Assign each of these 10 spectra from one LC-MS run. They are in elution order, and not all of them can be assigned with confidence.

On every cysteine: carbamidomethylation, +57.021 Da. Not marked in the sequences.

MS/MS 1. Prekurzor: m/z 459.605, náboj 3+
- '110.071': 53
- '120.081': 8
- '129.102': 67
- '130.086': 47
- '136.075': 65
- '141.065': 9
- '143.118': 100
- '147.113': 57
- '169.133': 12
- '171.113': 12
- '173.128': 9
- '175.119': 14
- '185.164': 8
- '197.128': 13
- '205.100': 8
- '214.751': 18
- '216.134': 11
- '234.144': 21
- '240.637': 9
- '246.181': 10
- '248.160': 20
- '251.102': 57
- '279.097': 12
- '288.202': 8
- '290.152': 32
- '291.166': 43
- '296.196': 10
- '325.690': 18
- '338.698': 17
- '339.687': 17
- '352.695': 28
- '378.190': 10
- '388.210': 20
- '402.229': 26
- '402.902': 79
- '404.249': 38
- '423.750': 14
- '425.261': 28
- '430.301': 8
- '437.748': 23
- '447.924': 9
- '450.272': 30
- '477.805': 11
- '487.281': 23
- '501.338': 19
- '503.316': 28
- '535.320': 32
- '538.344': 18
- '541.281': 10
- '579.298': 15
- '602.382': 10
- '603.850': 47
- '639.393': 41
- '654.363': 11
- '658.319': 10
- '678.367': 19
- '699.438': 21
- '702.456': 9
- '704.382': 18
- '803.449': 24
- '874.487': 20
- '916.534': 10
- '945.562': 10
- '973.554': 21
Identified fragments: 147.113 -> y1 +K | 234.144 -> y2 +S | 291.166 -> y3 +G | 404.249 -> y4 +L | 503.316 -> y5 +V | 602.382 -> y6 +V | 699.438 -> y7 +P | 477.805 -> y9^2 +RV | 535.320 -> y10^2 +D | 603.850 -> y11^2 +H | 402.902 -> y11^3 | 171.113 -> b2 +GI | 579.298 -> b5 +HDR | 290.152 -> b5^2 | 678.367 -> b6 +V | 339.687 -> b6^2 | 388.210 -> b7^2 +P | 874.487 -> b8 +V | 437.748 -> b8^2 | 973.554 -> b9 +V | 487.281 -> b9^2 | 129.102 -> y1-H2O | 130.086 -> y1-NH3 | 216.134 -> y2-H2O | 143.118 -> a2 | 945.562 -> a9 | 169.133 -> VP-CO internal | 197.128 -> VP internal | 296.196 -> VPV internal | 110.071 -> immonium H
Top candidate: GIHDRVPVVLGSK
Probability: 99%
Runners-up: none found
Modifications: none
Share of listed intensity explained: 60%
Observed mass: 1375.793 Da

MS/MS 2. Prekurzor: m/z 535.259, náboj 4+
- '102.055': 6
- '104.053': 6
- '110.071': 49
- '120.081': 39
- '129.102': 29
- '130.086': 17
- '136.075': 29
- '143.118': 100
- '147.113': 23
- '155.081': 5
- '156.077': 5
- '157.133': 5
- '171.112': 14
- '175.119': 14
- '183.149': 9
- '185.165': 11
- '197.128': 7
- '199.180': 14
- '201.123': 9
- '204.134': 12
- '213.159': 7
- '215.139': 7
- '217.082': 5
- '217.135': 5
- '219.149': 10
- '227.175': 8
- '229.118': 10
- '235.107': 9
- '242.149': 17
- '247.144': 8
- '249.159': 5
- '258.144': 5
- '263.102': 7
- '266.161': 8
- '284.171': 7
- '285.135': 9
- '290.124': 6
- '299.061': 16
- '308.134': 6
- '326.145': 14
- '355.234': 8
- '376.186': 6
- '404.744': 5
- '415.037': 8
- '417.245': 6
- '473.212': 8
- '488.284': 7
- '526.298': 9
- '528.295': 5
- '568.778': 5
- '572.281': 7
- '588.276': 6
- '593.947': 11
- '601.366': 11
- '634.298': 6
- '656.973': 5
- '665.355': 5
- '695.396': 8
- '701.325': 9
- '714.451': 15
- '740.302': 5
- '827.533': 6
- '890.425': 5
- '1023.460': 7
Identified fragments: nothing assigned
Top candidate: unassigned
Observed mass: 2137.007 Da

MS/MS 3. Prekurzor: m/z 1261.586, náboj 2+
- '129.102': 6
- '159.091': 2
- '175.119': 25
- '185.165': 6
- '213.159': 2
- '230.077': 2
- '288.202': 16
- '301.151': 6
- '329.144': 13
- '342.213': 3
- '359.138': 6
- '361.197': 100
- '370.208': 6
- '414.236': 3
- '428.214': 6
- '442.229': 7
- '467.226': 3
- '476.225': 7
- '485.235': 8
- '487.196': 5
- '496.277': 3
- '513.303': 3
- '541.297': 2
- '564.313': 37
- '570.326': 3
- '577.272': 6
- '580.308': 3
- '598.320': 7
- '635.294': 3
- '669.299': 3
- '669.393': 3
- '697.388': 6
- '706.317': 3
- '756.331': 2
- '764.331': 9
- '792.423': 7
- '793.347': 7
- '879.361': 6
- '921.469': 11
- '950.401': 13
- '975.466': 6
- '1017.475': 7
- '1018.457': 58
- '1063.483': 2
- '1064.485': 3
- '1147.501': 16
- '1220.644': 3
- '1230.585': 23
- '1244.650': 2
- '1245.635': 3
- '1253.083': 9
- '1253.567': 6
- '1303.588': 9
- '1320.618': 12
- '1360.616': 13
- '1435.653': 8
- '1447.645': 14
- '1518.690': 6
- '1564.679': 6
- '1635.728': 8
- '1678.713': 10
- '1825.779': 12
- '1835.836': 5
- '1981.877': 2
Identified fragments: 175.119 -> y1 +R | 361.197 -> y2 +W | 476.225 -> y3 +N(deam) | 577.272 -> y4 +T | 706.317 -> y5 +E | 793.347 -> y6 +S | 1018.457 -> y8 +PQ | 1147.501 -> y9 +E | 1303.588 -> y11 +GV | 1360.616 -> y12 +G | 1447.645 -> y13 +S | 1518.690 -> y14 +A | 1678.713 -> y15 +C | 1825.779 -> y16 +F | 1981.877 -> y18 +GV | 213.159 -> b2 +VL | 442.229 -> b5 +DGG | 541.297 -> b6 +V | 598.320 -> b7 +G | 697.388 -> b8 +V | 580.308 -> b7-H2O | 185.165 -> a2 | 414.236 -> a5 | 513.303 -> a6 | 570.326 -> a7 | 669.393 -> a8 | 230.077 -> DGG internal | 301.151 -> SGGV internal | 329.144 -> DGGV internal | 159.091 -> immonium W
Top candidate: VLDGGVGVFCASGGVEPQSETN(deam)WR
Probability: 99%
Runners-up: none found
Modifications: deamidation on N22
Share of listed intensity explained: 58%
Observed mass: 2521.157 Da

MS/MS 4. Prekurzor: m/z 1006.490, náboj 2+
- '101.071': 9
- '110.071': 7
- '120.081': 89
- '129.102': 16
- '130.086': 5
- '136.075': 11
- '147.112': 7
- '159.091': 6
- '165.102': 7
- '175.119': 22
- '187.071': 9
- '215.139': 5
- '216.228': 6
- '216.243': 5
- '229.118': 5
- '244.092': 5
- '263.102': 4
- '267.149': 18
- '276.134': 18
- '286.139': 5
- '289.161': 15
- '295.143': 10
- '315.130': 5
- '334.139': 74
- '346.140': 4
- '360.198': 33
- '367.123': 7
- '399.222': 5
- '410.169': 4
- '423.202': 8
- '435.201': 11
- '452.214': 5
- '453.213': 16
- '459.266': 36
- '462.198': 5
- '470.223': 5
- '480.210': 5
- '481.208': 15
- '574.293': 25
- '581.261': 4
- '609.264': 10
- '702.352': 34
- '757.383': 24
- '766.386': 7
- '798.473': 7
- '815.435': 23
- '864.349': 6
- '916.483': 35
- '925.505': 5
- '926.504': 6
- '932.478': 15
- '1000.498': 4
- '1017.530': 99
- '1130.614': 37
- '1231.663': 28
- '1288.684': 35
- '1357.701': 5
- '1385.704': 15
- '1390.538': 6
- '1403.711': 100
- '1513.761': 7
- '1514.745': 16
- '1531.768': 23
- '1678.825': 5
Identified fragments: 175.119 -> y1 +R | 289.161 -> y2 +N | 360.198 -> y3 +A | 459.266 -> y4 +V | 574.293 -> y5 +D | 702.352 -> y6 +Q | 815.435 -> y7 +L | 916.483 -> y8 +T | 1017.530 -> y9 +T | 1130.614 -> y10 +I | 1231.663 -> y11 +T | 1288.684 -> y12 +G | 1403.711 -> y13 +N(deam) | 1531.768 -> y14 +Q | 766.386 -> y14^2 | 1678.825 -> y15 +F | 187.071 -> b2 +AD | 334.139 -> b3 +F | 481.208 -> b4 +F | 609.264 -> b5 +Q | 1000.498 -> y9-NH3 | 1385.704 -> y13-H2O | 1513.761 -> y14-H2O | 1514.745 -> y14-NH3 | 757.383 -> y14-H2O^2 | 864.349 -> b8-H2O | 453.213 -> a4 | 215.139 -> TI internal | 244.092 -> QN(deam) internal | 263.102 -> DF internal | 267.149 -> FF-CO internal | 276.134 -> FQ internal | 286.139 -> DVA internal | 295.143 -> FF internal | 410.169 -> DFF internal | 423.202 -> FFQ internal | 101.071 -> immonium Q | 120.081 -> immonium F
Top candidate: ADFFQN(deam)GTITTLQDVANR
Probability: 99%
Runners-up: none found
Modifications: deamidation on N6
Share of listed intensity explained: 84%
Observed mass: 2010.965 Da

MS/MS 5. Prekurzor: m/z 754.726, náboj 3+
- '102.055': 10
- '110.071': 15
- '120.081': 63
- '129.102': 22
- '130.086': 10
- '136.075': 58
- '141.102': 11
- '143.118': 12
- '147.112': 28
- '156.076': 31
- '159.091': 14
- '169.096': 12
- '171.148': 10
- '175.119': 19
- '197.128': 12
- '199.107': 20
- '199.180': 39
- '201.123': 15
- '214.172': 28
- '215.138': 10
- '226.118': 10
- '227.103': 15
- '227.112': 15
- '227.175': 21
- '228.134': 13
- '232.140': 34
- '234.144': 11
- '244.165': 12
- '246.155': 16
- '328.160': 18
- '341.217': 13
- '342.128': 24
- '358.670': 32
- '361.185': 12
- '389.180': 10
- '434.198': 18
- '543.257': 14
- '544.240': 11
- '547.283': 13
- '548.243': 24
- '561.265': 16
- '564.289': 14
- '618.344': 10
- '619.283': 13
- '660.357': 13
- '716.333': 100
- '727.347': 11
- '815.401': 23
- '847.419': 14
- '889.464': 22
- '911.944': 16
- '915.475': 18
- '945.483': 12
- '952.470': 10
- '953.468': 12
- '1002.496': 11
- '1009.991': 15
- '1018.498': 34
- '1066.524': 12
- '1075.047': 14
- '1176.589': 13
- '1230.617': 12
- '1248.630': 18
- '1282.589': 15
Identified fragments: 147.112 -> y1 +K | 847.419 -> y15^2 | 911.944 -> y16^2 +E | 1018.498 -> y18^2 +NV | 1075.047 -> y19^2 +L | 227.175 -> b2 +IL | 341.217 -> b3 +N | 129.102 -> y1-H2O | 130.086 -> y1-NH3 | 561.265 -> y10-NH3^2 | 952.470 -> y17-H2O^2 | 1009.991 -> y18-NH3^2 | 1066.524 -> y19-NH3^2 | 199.180 -> a2 | 102.055 -> immonium E
Top candidate: ILNVESILNQEVIGQNEALK with a calcium ion in place of two protons (+37.947 Da) (unlocalised)
Probability: 30%
Runners-up: none found
Observed mass: 2261.156 Da

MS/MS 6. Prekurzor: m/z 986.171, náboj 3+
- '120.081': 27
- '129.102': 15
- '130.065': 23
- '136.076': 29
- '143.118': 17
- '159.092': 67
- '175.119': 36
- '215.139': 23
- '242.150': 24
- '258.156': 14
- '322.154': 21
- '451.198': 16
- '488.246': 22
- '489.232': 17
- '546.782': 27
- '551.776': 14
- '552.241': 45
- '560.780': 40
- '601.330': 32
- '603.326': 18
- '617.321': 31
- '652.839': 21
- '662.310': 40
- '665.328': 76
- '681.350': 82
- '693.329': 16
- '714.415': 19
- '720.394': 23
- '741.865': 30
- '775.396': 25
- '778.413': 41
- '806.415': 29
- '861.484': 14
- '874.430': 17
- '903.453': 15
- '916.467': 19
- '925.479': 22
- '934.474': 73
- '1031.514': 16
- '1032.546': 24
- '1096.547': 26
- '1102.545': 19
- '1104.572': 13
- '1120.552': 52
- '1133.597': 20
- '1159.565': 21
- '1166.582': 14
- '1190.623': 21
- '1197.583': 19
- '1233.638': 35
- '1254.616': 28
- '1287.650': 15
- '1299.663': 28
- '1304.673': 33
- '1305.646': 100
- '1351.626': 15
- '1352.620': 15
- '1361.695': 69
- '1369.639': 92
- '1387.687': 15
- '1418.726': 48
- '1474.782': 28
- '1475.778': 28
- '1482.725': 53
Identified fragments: 175.119 -> y1 +R | 322.154 -> y2 +M(ox) | 552.241 -> y4 +SE(me) | 665.328 -> y5 +L | 778.413 -> y6 +I | 925.479 -> y7 +F | 1096.547 -> y9 +GN | 1197.583 -> y10 +T | 1254.616 -> y11 +G | 693.329 -> b7 | 806.415 -> b8 +I | 1305.646 -> b12 | 1475.778 -> b14 +GI | 258.156 -> y2-CH4SO | 488.246 -> y4-CH4SO | 601.330 -> y5-CH4SO | 714.415 -> y6-CH4SO | 861.484 -> y7-CH4SO | 1032.546 -> y9-CH4SO | 1133.597 -> y10-CH4SO | 1351.626 -> y12-NH3 | 1287.650 -> b12-H2O | 242.150 -> GLA internal | 120.081 -> immonium F | 159.092 -> immonium W | 1352.620 -> y12-NH3 13C
Top candidate: EGLAANHIEWIAGIINGTGNFILSE(me)M(ox)R
Probability: 80%
Runners-up: none found
Observed mass: 2955.491 Da

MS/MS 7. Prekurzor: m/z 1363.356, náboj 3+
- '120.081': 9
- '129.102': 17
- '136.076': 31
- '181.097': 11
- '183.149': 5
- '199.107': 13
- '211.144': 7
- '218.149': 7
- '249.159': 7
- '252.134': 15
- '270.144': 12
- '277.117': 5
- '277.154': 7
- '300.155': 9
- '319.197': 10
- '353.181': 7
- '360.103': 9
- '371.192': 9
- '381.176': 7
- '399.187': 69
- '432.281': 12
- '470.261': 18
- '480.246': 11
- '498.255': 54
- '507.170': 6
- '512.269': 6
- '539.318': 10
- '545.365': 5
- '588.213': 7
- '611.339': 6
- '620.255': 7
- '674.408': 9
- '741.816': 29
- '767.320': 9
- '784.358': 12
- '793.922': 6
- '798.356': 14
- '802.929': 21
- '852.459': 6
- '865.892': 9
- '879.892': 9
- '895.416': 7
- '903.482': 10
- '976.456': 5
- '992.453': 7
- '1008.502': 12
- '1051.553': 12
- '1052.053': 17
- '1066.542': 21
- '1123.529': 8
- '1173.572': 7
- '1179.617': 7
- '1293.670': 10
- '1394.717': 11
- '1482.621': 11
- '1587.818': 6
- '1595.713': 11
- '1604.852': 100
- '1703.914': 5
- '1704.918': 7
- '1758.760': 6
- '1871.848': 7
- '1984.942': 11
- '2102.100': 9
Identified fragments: 218.149 -> y2 +AK | 319.197 -> y3 +T | 432.281 -> y4 +L | 545.365 -> y5 +I | 674.408 -> y6 +E | 903.482 -> y8 +ND | 1066.542 -> y9 +Y | 1179.617 -> y10 +L | 1293.670 -> y11 +N | 1394.717 -> y12 +T | 1604.852 -> y14 +PL | 802.929 -> y14^2 | 1703.914 -> y15 +V | 852.459 -> y15^2 | 2102.100 -> y19 | 1051.553 -> y19^2 | 277.117 -> b2 +FE | 507.170 -> b4 +DD | 620.255 -> b5 +L | 767.320 -> b6 +F | 895.416 -> b7 +K | 1008.502 -> b8 +I | 1123.529 -> b9 +D | 1482.621 -> b12 +DED | 741.816 -> b12^2 | 1595.713 -> b13 +L | 798.356 -> b13^2 | 1758.760 -> b14 +Y | 879.892 -> b14^2 | 1871.848 -> b15 +L | 1984.942 -> b16 +I | 129.102 -> y1-H2O | 1587.818 -> y14-NH3 | 793.922 -> y14-H2O^2 | 181.097 -> PT-H2O internal | 183.149 -> IP-CO internal | 199.107 -> PT internal | 211.144 -> IP internal | 249.159 -> LY-CO internal | 252.134 -> PTA-H2O internal | 270.144 -> PTA internal | 277.154 -> LY internal | 300.155 -> AEV internal | 360.103 -> EDD internal | 399.187 -> PTAE internal | 498.255 -> PTAEV internal | 539.318 -> PLTNL internal | 120.081 -> immonium F | 136.076 -> immonium Y | 1052.053 -> y19^2 13C | 1704.918 -> y15 13C
Top candidate: FEDDLFKIDDEDLYLIPTAEVPLTNLYNDEILTAK selected as M+2
Probability: 99%
Runners-up: none found
Modifications: none
Share of listed intensity explained: 87%
Observed mass: 4087.046 Da (M+2 peak)

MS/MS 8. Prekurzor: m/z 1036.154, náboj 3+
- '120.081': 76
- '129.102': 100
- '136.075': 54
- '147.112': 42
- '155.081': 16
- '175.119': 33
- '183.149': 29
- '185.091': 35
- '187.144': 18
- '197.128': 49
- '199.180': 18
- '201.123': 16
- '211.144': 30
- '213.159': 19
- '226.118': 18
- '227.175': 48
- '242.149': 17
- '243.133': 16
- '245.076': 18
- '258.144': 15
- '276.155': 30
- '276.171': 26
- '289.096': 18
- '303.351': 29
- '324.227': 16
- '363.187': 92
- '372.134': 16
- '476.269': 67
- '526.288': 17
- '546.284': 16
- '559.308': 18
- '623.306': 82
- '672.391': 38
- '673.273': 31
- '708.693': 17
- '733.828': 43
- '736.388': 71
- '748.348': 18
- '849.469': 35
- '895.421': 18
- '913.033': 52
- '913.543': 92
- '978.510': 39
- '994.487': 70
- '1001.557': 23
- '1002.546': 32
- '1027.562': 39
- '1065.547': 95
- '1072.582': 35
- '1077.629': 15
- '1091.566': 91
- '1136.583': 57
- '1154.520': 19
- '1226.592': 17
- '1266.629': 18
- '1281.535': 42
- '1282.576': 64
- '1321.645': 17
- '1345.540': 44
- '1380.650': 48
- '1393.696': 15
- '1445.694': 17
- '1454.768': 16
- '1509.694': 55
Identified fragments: 147.112 -> y1 +K | 276.155 -> y2 +E | 363.187 -> y3 +S | 476.269 -> y4 +L | 623.306 -> y5 +M(ox) | 736.388 -> y6 +L | 849.469 -> y7 +L | 978.510 -> y8 +E | 1065.547 -> y9 +S | 276.171 -> b2 +FK | 129.102 -> y1-H2O | 258.144 -> y2-H2O | 559.308 -> y5-CH4SO | 672.391 -> y6-CH4SO | 289.096 -> CGA internal | 120.081 -> immonium F
Top candidate: FKIEGDFVCGATTIEN(deam)EESELLM(ox)LSEK
Probability: 90%
Runners-up: none found
Modifications: deamidation on N16 and oxidation on M23
Share of listed intensity explained: 35%
Observed mass: 3105.440 Da

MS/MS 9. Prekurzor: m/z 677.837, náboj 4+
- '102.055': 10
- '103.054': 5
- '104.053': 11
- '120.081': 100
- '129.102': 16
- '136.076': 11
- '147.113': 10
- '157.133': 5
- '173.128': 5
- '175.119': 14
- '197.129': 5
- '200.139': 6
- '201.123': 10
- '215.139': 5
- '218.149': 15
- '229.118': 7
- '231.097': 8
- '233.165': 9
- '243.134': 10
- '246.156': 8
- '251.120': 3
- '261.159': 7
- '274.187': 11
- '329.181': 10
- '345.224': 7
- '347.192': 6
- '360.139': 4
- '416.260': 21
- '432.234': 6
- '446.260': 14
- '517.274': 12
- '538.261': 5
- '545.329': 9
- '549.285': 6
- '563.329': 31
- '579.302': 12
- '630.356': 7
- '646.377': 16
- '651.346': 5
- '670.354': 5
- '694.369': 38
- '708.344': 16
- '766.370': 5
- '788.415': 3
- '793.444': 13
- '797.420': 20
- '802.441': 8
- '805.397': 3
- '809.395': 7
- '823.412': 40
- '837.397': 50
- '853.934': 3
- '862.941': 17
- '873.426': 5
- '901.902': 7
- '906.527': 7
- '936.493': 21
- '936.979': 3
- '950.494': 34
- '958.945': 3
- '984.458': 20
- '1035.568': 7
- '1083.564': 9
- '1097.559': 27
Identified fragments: nothing assigned
Top candidate: no confident match
Observed mass: 2707.319 Da

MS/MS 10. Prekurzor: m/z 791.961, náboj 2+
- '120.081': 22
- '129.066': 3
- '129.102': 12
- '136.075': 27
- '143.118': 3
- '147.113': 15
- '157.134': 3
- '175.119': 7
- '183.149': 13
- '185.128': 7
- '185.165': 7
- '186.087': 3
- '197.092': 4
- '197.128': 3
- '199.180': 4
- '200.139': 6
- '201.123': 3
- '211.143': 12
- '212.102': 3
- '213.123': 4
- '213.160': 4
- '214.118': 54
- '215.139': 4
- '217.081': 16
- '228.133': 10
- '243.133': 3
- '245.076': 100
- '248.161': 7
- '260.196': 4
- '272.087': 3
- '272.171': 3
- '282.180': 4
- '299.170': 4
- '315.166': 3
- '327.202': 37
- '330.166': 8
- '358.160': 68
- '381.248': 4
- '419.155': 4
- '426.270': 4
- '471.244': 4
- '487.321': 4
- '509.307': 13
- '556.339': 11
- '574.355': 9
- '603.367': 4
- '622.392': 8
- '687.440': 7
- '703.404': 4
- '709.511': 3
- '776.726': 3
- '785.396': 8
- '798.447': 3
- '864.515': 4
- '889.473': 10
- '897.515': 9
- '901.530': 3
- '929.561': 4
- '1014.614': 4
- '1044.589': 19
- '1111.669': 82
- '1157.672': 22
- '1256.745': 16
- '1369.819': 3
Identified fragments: 147.113 -> y1 +K | 248.161 -> y2 +T | 603.367 -> y5 +ILE | 901.530 -> y8 +LNA | 1014.614 -> y9 +L | 1111.669 -> y10 +P | 556.339 -> y10^2 | 245.076 -> b2 +DE | 358.160 -> b3 +L | 471.244 -> b4 +I | 129.102 -> y1-H2O | 217.081 -> a2 | 330.166 -> a3 | 157.134 -> AI-CO internal | 183.149 -> IP-CO internal | 185.128 -> AI internal | 186.087 -> NA internal | 200.139 -> LN-CO internal | 211.143 -> IP internal | 215.139 -> EL-CO internal | 228.133 -> LN internal | 243.133 -> EL internal | 299.170 -> LNA internal | 509.307 -> PLLNA internal | 622.392 -> PLLNAI internal
Top candidate: DELIPLLNAILETK selected as M+1
Probability: 99%
Runners-up: none found
Modifications: none
Share of listed intensity explained: 55%
Observed mass: 1581.907 Da (M+1 peak)

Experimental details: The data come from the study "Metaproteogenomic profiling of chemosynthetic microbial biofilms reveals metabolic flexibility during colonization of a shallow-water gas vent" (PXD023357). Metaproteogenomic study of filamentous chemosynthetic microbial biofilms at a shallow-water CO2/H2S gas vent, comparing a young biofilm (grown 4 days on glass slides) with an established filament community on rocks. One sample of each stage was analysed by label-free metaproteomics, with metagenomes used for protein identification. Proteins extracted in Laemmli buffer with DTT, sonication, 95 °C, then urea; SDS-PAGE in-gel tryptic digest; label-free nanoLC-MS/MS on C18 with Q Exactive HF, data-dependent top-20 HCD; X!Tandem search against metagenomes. The sample: organism: microbial mat metagenome (Epsilon- and Gammaproteobacteria); material: filamentous microbial biofilm; setting: shallow-water marine gas vent, about 3 m depth; extract: total protein, Laemmli buffer and urea, in-gel trypsin digest; method: label-free nanoLC-MS/MS, C18, Q Exactive HF, data-dependent acquisition. Digestion: trypsin.